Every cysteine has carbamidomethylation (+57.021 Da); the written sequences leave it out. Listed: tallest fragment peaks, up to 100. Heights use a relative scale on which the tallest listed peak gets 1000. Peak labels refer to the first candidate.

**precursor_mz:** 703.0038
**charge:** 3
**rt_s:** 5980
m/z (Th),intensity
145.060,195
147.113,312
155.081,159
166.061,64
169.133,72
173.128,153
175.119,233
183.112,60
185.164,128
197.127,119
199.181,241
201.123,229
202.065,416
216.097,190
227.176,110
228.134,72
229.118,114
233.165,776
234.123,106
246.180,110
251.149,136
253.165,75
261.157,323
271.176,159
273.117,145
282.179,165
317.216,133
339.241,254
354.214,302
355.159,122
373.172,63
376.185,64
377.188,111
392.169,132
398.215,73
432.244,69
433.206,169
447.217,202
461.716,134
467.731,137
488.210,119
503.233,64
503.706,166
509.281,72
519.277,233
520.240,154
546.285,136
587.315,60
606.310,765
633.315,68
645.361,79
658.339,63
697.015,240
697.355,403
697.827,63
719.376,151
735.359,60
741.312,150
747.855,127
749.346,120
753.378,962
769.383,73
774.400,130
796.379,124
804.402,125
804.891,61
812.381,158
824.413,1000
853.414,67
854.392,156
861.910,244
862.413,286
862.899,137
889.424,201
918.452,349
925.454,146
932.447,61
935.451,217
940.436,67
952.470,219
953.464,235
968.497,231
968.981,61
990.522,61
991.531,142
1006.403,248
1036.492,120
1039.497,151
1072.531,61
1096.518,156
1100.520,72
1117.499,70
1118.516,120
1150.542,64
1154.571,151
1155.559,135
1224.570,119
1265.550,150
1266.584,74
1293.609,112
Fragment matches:
147.113 y1+ +K
246.180 y2+ +V
317.216 y3+ +A
432.244 y4+ +D
519.277 y5+ +S
606.310 y6+ +S
753.378 y7+ +F
377.188 y7++
824.413 y8+ +A
952.470 y9+ +Q
1039.497 y10+ +S
1096.518 y11+ +G
1224.570 y13+ +GA
261.157 b2+ +FL
376.185 b3+ +D
433.206 b4+ +G
520.240 b5+ +S
633.315 b6+ +L
796.379 b7+ +Y
940.436 b9+ +SG
735.359 y7-H2O+
935.451 y9-NH3+
467.731 y9-H2O++
1150.542 y12-NH3+
1293.609 y14-H2O+
1265.550 b13-H2O+
1266.584 b13-NH3+
233.165 a2+
216.097 SGA internal
273.117 GSQ internal
373.172 LDGS internal
Candidate: FLDGSLYSGAGSQAFSSDAVK
Estimated probability: 99%
Precursor mass error: -0.5 ppm
Intensity explained: 42%
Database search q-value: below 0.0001
Protein: Uncharacterized protein (NEMVEDRAFT_v1g248027, A7SXZ9)
Taxon: Nematostella vectensis
Order taken from the database: F1-L2

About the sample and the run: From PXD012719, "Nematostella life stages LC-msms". Sample: Nematostella vectensis. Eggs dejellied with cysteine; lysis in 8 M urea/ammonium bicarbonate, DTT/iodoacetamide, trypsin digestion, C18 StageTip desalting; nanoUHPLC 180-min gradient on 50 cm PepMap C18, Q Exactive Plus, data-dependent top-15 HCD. Cleaved with trypsin. Note that fragmentation was by HCD.